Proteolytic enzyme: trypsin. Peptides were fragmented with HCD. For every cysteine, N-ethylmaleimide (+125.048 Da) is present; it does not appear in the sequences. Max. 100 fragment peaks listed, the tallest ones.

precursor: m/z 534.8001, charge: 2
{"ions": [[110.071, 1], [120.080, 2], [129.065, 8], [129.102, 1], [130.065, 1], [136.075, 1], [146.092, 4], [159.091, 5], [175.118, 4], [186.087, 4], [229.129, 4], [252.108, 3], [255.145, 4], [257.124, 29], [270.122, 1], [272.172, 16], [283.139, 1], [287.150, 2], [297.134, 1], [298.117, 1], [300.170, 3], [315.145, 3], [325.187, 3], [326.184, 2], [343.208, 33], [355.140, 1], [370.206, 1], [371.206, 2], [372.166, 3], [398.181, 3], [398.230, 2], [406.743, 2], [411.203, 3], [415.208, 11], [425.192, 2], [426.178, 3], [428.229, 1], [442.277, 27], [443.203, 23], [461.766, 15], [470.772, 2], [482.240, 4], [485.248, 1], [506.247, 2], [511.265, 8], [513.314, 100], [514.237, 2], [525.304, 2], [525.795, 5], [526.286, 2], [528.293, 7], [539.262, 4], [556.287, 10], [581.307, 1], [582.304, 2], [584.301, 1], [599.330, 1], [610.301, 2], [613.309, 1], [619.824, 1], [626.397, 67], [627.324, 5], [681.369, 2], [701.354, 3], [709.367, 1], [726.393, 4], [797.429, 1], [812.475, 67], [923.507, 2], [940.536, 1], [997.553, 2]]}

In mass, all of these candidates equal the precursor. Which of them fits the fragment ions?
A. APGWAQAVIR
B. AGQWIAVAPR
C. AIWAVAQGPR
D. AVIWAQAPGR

Candidate B. Matching the b and y ions to the spectrum gives 2 for A, 18 for B, 6 for C and 5 for D.

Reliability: 0.99
Labelled peaks:
129.065	b(2)
159.091	W immonium
175.118	y(1)
186.087	int(GQ)
229.129	a(3)
255.145	y(2)-NH3
257.124	b(3)
272.172	y(2)
287.150	int(QW-CO)
300.170	int(WI)
315.145	int(QW)
326.184	y(3)-NH3
343.208	y(3)
371.206	int(WIA)
372.166	int(GQW)
398.230	y(7)-NH3²⁺
406.743	y(7)²⁺
415.208	a(4)
425.192	b(4)-H2O
426.178	b(4)-NH3
428.229	int(QWI)
442.277	y(4)
443.203	b(4)
470.772	y(8)²⁺
485.248	int(GQWI)
513.314	y(5)
525.795	precursor-H2O²⁺
526.286	precursor-NH3²⁺
528.293	a(5)
539.262	b(5)-NH3
556.287	b(5)
599.330	a(6)
610.301	b(6)-NH3
626.397	y(6)
627.324	b(6)
709.367	b(7)-NH3
726.393	b(7)
797.429	b(8)
812.475	y(7)
923.507	y(8)-NH3
940.536	y(8)
997.553	y(9)